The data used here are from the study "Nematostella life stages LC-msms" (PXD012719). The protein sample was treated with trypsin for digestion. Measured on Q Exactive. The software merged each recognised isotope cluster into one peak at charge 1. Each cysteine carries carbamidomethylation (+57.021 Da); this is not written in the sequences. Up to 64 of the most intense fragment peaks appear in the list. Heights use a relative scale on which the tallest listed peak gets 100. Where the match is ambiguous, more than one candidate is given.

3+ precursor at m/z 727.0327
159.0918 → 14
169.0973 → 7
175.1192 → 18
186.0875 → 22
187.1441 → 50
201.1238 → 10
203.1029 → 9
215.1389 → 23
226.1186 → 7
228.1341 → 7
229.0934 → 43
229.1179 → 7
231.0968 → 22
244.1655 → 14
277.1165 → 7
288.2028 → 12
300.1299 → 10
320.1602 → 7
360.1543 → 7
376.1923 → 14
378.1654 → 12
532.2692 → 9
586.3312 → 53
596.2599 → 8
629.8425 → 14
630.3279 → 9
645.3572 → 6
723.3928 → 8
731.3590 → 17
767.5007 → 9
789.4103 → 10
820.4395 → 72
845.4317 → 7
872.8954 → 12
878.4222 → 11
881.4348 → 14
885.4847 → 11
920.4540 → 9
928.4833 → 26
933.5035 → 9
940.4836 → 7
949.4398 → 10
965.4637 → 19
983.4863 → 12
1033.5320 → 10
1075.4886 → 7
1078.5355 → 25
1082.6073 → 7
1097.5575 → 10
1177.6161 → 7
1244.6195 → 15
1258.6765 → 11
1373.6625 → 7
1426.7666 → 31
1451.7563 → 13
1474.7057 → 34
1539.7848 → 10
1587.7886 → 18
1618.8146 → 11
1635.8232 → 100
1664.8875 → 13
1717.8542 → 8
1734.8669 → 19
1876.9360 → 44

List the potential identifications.
TLTEFLTEFNYPHPISNR [0.99]

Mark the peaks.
[(175.12, "y1"), (187.14, "a2"), (215.14, "b2"), (360.15, "int. TEF-H2O"), (376.19, "y3"), (378.17, "int. TEF"), (586.33, "y5"), (723.39, "y6"), (820.44, "y7"), (1097.56, "y9"), (1244.62, "y10"), (1373.66, "y11"), (1474.71, "y12"), (1587.79, "y13"), (1717.85, "y14-NH3"), (1734.87, "y14")]

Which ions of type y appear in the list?
y1, y3, y5, y6, y7, y9, y10, y11, y12, y13 and y14.

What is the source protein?
Kinetochore protein NDC80 (NEMVEDRAFT_v1g244257, A7SC81), residues 77 to 94.

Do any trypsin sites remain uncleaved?
Zero.

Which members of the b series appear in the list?
b2.